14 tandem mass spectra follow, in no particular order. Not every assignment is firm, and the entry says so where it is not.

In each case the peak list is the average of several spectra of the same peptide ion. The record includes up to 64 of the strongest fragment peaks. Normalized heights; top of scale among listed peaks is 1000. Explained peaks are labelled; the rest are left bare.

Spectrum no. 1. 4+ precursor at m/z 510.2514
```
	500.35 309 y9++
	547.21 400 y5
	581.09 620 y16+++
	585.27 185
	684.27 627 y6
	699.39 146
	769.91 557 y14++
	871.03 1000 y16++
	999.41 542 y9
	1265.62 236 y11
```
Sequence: ALIDSSSVEHSLDHESGVR
Chance of being right: 0.90
Modifications: none

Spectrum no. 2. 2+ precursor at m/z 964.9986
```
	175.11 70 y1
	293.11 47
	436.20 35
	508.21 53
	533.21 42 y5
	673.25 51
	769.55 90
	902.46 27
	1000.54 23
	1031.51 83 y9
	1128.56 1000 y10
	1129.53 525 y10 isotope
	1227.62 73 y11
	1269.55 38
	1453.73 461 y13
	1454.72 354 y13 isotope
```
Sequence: ALYQPEVPPC(cam)LQGTTVR
Chance of being right: 0.90
Modifications: carbamidomethylation on C10

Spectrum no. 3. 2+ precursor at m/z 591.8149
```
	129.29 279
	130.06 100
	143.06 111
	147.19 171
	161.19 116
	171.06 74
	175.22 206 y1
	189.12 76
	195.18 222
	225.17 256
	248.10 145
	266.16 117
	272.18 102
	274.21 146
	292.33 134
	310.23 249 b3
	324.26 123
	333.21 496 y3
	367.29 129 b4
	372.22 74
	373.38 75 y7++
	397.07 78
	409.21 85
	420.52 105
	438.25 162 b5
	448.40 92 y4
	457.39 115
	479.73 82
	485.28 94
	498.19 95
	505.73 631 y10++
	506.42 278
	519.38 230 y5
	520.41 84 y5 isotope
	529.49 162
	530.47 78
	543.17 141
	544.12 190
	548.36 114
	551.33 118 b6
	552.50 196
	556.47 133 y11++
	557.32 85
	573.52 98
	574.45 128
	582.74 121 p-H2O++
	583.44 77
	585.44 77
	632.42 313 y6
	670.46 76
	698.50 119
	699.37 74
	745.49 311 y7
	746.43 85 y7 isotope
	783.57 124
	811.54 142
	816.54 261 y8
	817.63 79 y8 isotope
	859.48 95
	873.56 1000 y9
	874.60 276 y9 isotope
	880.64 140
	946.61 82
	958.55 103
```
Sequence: ATHGALLADTGR
Chance of being right: 0.99
Modifications: none

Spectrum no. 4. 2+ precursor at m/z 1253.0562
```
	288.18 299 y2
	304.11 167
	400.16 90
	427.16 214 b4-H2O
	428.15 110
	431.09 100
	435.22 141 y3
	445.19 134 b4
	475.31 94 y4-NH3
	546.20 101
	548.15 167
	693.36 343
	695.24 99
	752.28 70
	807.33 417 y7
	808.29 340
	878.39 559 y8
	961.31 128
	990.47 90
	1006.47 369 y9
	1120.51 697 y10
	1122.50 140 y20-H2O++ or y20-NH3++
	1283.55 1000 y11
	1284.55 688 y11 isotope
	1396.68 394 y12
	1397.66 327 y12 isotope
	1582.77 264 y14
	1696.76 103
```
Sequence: EDISSFEN(deam)GEIYNQADAEGFIR
Chance of being right: 0.98
Modifications: deamidation on N8

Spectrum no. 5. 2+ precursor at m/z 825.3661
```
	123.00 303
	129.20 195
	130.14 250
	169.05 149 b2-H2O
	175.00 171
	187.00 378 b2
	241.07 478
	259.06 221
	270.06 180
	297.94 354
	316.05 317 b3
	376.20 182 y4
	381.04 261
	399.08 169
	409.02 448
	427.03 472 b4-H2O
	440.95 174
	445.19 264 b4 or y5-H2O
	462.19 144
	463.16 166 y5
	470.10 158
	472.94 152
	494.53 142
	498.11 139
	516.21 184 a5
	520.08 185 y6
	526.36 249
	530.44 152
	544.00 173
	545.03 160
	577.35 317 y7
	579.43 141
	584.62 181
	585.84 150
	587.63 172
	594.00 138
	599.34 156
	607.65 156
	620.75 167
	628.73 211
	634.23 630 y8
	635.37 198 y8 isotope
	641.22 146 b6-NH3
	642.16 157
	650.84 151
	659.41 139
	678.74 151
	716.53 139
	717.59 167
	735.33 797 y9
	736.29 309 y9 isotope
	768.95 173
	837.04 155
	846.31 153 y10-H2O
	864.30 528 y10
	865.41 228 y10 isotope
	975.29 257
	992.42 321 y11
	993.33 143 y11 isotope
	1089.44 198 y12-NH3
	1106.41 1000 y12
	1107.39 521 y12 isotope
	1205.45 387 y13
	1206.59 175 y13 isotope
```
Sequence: EGEEVNQETGGGSGATK
Chance of being right: 0.99
Modifications: none

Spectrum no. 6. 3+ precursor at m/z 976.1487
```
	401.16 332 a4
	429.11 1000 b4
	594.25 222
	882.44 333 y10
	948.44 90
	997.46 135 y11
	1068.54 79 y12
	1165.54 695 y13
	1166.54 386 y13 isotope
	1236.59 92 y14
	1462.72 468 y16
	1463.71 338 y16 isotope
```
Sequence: (ac)-ATDVAETPAPLVDAAPEAPADAPAAPAADAK
Chance of being right: 0.60

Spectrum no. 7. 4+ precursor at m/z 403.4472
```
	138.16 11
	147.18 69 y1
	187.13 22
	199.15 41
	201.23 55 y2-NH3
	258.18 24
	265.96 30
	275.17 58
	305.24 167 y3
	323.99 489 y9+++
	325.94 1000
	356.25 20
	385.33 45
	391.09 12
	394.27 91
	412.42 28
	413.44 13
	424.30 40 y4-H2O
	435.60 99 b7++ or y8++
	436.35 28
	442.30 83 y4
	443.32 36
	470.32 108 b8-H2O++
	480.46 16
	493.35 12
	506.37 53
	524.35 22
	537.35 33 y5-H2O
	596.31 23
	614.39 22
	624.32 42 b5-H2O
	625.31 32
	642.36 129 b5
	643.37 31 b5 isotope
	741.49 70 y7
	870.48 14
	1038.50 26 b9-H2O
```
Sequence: DDHHHVESVLHSAK
Chance of being right: 0.90
Modifications: none

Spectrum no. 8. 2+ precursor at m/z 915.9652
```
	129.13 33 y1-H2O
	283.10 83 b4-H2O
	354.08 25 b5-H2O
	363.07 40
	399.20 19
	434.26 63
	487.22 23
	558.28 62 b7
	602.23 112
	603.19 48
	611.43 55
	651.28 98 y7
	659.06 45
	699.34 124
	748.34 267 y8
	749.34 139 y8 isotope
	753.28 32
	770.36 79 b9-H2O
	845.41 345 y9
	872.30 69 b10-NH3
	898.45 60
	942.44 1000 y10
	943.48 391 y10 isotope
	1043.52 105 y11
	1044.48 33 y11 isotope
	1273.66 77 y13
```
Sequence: ASAAAGEETTPPPPPAAAPK
Chance of being right: 0.90
Modifications: none

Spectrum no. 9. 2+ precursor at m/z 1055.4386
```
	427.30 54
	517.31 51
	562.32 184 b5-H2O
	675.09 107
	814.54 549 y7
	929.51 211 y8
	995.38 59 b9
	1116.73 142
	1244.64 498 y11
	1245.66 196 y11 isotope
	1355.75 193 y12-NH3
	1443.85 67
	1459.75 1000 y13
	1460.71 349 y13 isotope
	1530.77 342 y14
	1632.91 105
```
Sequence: EDSM(ox)TASQEDADNIMPSPR
Chance of being right: 0.90
Modifications: oxidation on M4

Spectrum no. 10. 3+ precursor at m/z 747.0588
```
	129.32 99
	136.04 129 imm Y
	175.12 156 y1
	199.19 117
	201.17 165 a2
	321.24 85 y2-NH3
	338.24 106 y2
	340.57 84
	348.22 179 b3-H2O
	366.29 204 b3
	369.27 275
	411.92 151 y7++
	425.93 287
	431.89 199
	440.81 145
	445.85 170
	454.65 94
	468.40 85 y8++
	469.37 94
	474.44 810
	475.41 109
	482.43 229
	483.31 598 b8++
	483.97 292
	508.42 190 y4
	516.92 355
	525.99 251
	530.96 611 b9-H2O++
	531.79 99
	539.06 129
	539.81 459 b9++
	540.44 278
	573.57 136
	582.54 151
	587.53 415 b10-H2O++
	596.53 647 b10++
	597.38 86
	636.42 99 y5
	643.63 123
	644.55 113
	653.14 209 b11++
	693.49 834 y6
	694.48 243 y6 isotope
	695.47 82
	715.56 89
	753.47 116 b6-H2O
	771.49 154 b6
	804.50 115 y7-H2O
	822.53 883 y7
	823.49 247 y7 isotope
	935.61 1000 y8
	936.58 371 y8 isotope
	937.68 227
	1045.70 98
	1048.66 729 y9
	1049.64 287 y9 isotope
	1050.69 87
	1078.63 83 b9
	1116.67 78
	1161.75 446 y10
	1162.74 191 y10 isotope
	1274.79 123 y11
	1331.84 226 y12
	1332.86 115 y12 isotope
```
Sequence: EVHYNQHGLLLLEGQGIYR
Chance of being right: 0.99
Modifications: none

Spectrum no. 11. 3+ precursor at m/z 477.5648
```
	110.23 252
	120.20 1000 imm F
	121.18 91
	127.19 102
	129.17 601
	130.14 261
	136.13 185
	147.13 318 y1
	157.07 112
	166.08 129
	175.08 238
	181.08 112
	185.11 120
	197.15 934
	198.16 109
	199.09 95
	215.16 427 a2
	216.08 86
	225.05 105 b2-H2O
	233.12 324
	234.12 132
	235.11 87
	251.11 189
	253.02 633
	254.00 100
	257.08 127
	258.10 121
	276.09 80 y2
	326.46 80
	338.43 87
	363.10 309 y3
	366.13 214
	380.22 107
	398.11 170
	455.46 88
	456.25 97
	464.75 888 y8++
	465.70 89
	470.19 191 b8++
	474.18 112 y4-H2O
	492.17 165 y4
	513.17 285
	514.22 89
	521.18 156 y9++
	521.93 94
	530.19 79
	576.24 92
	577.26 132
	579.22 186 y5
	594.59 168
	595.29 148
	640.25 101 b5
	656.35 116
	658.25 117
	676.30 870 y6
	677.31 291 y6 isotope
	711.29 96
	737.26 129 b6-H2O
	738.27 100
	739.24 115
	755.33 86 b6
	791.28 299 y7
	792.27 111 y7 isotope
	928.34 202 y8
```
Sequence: EIFIHDPSESEK
Chance of being right: 0.99
Modifications: none

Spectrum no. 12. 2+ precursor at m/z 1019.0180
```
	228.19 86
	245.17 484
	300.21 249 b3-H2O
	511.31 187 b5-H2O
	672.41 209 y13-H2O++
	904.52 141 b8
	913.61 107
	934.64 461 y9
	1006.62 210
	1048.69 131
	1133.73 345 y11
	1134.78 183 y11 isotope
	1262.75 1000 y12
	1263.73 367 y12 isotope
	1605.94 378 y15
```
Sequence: ESTNPFVEQAIQFSVAAAK
Chance of being right: 0.60

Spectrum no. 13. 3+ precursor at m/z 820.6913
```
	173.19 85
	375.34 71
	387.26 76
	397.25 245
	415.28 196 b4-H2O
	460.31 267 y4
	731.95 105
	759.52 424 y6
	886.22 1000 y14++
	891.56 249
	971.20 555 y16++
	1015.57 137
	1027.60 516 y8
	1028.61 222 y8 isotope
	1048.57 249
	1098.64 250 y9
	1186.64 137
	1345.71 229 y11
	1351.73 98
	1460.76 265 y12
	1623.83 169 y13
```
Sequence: EDSTSGLFYDC(cam)SAHMLWVGER
Chance of being right: 0.90
Modifications: carbamidomethylation on C11

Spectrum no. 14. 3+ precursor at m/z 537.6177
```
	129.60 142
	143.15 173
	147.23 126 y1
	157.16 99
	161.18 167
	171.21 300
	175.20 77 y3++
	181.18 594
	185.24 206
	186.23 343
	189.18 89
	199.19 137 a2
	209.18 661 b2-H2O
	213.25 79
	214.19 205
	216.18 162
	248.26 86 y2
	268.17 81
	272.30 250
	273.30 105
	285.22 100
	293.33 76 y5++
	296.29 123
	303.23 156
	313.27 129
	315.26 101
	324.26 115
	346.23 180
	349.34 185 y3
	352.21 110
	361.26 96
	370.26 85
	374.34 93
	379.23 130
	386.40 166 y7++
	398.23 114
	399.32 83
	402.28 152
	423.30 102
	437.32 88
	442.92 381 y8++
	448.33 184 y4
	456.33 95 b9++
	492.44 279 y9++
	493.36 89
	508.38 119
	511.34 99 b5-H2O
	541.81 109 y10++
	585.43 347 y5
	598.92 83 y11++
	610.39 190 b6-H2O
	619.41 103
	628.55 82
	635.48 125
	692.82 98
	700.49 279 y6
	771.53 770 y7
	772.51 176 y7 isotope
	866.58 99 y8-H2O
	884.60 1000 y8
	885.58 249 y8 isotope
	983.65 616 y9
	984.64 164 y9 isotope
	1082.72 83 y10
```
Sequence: EPSTNVVLADHVTTK
Chance of being right: 0.99
Modifications: none

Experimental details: Sample origin: Zea mays. Frag. method: HCD. Expect fragment mass errors of up to 0.5 m/z.